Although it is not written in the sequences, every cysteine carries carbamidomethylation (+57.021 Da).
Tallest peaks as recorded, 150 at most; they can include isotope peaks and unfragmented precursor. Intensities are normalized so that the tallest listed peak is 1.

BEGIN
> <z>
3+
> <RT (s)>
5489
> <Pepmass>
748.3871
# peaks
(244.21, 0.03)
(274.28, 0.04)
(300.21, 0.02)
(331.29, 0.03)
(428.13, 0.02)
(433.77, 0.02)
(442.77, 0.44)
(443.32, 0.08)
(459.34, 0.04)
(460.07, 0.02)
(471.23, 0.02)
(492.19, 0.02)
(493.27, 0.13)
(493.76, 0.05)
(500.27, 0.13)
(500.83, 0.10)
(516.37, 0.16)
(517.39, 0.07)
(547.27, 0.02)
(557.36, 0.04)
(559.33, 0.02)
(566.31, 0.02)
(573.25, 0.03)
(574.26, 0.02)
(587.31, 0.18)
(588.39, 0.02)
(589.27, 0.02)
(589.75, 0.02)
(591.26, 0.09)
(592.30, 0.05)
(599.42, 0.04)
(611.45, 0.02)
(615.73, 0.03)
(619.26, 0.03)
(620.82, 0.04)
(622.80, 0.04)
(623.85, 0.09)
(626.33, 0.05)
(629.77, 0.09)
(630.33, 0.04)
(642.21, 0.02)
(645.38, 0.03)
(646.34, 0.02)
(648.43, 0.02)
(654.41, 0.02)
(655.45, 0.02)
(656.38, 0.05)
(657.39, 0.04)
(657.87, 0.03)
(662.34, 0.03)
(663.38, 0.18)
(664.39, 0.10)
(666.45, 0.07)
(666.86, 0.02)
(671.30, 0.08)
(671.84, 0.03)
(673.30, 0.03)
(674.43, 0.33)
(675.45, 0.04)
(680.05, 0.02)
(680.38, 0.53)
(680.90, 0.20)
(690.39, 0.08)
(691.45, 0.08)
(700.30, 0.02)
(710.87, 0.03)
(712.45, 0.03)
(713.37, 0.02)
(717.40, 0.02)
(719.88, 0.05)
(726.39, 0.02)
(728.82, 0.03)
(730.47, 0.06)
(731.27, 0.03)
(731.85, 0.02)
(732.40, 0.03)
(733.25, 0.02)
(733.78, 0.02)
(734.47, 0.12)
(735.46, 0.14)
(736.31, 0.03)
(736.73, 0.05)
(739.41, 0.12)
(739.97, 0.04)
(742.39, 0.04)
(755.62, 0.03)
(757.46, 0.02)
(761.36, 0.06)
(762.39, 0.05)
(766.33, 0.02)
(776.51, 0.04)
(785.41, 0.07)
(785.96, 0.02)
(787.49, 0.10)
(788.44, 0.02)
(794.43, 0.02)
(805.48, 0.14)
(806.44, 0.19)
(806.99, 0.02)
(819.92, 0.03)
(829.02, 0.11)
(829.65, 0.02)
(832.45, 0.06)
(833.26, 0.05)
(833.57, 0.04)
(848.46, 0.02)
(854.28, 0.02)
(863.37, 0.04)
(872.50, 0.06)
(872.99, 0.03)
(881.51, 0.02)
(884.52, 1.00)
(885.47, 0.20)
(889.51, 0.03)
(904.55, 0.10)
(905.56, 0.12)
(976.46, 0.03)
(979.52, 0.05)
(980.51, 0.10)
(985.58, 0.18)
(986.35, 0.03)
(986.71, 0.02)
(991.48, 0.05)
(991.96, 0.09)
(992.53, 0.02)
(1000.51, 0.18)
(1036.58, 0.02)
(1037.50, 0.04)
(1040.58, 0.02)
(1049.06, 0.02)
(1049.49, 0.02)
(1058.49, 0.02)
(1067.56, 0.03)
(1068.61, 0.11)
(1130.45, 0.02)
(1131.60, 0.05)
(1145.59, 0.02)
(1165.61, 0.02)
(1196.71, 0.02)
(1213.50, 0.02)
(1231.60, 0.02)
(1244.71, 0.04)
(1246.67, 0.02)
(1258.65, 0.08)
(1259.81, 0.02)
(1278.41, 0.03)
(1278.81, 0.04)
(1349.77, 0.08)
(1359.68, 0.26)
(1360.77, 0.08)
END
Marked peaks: 884.52 (y8); 680.38 (b12(2+)); 442.77 (y8(2+)); 674.43 (y6); 1359.68 (b12); 885.47 (y8 13C); 587.31 (y5); 985.58 (y9); 493.27 (y9(2+)); 500.27 (y4); 829.02 (b15(2+)); 787.49 (y7); 629.77 (b11(2+)); 1360.77 (b12 13C); 1258.65 (b11); 785.41 (b14(2+)); 872.50 (b16(2+)); 656.38 (y6-H2O); 599.42 (b5); 675.45 (y6 13C); 274.28 (y2); 712.45 (b6); 573.25 (b10(2+)); 657.87 (y12(2+)); 1145.59 (b10); 1058.49 (b9); 588.39 (y5 13C); 788.44 (y7 13C); 1259.81 (b11 13C)
Candidate sequences:
1. KIDLELGCESLTPISSPEVR - 99%
Modifications: only the fixed ones; Calculated mass: 2242.1515 Da; Matched intensity: 43%; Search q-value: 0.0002; Organism: Prymnesium parvum; Stretches of unproven order: K1-E5, G7-C8, P17-E18, V19-R20

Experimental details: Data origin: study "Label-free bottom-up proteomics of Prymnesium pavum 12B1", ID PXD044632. Sample species: Prymnesium parvum. Sample details: strain: 12B1; material: lyophilized cell pellet; extract: tryptic peptides (urea/SDS lysate). The peptides come from proteins digested with trypsin. Tandem mass spectra were obtained on Orbitrap Fusion by means of CID fragmentation. Fragment m/z values are accurate only to about 0.5.